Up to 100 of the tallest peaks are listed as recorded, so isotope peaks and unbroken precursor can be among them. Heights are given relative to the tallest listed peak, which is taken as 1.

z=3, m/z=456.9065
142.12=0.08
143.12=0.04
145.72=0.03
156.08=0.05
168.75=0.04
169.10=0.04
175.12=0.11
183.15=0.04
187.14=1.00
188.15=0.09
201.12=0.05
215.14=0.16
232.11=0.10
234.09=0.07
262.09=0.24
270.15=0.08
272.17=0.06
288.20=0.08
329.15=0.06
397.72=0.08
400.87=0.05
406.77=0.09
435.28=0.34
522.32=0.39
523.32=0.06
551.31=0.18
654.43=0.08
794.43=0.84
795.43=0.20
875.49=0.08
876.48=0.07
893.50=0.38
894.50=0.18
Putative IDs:
#1 TITC[+57.0215]VGNTPHLR 0.99
Formula: C57H97N19O18S
Matched intensity: 74%
From protein: Titin (Ttn, A2ASS6)
Position in protein: 7206-7217
Organism: Mus musculus
Peptide ends: one end was not made by the enzyme
Peak assignments: [(175.12, "y1"), (187.14, "a2"), (188.15, "a2 13C"), (215.14, "b2"), (234.09, "int. TC[+57.0215]-CO"), (262.09, "int. TC[+57.0215]"), (288.20, "y2"), (397.72, "y7(2+)"), (522.32, "y4"), (523.32, "y4 13C"), (794.43, "y7"), (795.43, "y7 13C"), (875.49, "y8-H2O"), (876.48, "y8-NH3"), (893.50, "y8"), (894.50, "y8 13C")]

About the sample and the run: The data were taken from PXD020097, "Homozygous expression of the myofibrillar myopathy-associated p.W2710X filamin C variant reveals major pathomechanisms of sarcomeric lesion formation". In terms of species, the sample is from Mus musculus. Sample conditions: material: soleus muscle fiber sarcoplasm, laser-microdissected; extract: tryptic digest. The protein sample was treated with trypsin for digestion. These spectra were measured on Q Exactive.